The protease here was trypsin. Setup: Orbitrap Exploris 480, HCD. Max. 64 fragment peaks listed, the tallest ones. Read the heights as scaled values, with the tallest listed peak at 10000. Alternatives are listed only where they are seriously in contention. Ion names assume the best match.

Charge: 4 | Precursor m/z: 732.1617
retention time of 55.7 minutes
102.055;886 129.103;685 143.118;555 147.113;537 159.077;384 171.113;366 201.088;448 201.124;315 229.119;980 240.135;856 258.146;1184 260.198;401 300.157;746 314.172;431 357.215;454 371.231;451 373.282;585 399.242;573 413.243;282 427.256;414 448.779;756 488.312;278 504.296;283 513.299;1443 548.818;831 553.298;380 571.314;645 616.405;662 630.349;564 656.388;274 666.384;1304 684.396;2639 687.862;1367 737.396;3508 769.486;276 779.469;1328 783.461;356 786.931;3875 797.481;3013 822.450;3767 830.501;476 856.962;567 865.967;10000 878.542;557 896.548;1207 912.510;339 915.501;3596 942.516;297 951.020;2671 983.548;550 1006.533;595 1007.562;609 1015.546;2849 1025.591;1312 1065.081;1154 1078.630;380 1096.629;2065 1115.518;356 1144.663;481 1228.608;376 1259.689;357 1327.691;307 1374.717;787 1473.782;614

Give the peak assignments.
y1 +K = 147.113; y2 +I = 260.198; y3 +L = 373.282; y4 +D = 488.312; y5 +K = 616.405; y7 +VD = 830.501; y10 +EGK = 1144.663; y11 +D = 1259.689; y11^2+ = 630.349; y12 +D = 1374.717; y12^2+ = 687.862; y13 +V = 1473.782; y13^2+ = 737.396; y14^2+ +V = 786.931; y15^2+ +A = 822.450; y16^2+ +S = 865.967; y17^2+ +V = 915.501; y18^2+ +A = 951.020; y19^2+ +E = 1015.546; y20^2+ +V = 1065.081; b2 +EK = 258.146; b3 +L = 371.231; b5 +AE = 571.314; b6 +I = 684.396; b7 +I = 797.481; b7^2+ = 399.242; b8 +V = 896.548; b8^2+ = 448.779; b9 +E = 1025.591; b9^2+ = 513.299; b10 +A = 1096.629; b10^2+ = 548.818; y1-H2O = 129.103; y6-H2O^2+ = 357.215; y16-H2O^2+ = 856.962; y19-H2O^2+ = 1006.533; b2-H2O = 240.135; b5-H2O = 553.298; b6-H2O = 666.384; b7-H2O = 779.469; b8-H2O = 878.542; b9-H2O^2+ = 504.296; a1 = 102.055; a7 = 769.486; internal AV-CO = 143.118; internal SA = 159.077; internal AV = 171.113; internal AE = 201.088; internal VE-CO = 201.124; internal VE = 229.119; internal VEA = 300.157; internal LAE = 314.172; internal IVEA = 413.243; internal LAEI = 427.256

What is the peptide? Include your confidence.
EKLAEIIVEAVSAVVDDEGKVDKDLIK
Conf.: confident